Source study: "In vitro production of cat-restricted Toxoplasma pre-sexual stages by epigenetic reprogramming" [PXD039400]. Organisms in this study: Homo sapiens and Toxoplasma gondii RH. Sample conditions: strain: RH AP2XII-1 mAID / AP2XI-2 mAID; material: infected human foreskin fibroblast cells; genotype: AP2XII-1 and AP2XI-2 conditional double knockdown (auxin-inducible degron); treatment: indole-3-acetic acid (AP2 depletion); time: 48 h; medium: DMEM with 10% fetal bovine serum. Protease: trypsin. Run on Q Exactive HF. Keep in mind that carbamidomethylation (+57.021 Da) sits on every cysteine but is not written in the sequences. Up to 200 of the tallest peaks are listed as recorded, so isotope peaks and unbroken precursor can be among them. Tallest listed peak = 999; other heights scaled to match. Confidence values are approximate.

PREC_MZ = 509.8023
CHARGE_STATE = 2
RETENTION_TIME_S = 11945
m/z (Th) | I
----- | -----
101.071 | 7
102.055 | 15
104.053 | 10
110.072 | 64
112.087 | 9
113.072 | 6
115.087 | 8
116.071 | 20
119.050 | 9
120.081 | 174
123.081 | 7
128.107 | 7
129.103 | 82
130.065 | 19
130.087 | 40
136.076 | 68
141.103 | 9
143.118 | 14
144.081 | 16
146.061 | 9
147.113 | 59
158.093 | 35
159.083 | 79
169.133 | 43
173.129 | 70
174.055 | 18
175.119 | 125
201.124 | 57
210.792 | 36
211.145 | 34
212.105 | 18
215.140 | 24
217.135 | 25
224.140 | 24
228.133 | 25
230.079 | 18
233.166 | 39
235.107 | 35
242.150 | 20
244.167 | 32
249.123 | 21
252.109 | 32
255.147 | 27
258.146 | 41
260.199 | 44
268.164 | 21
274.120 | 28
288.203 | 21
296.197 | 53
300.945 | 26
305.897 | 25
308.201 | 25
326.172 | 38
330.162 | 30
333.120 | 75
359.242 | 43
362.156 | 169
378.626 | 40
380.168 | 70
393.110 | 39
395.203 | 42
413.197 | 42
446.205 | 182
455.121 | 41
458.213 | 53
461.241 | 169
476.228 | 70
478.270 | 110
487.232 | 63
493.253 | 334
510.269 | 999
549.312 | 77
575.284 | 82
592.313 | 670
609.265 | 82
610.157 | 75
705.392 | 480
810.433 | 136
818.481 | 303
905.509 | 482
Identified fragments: 147.113 (y1); 260.199 (y2); 478.270 (y3); 592.313 (y4); 705.392 (y5); 818.481 (y6); 905.509 (y7); 201.124 (b2); 129.103 (y1-H2O); 130.087 (y1-NH3); 461.241 (y3-NH3); 575.284 (y4-NH3); 296.197 (b3-H2O); 173.129 (a2); 228.133 (internal-IN); 333.120 (internal-NW(diox)); 446.205 (internal-INW(diox))
Plausible peptides:
#1 LSLINW(diox)LK: 90%
Mods: dioxidation on W6
Formula: C48H79N11O13
Mass error: +4.1 ppm
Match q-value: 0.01
From protein: Dumpy-19 protein homologue (BN1205_079670, B9QPM1)
Location: 726-733
Neutral mass: 1017.590 Da
Order taken from the database: none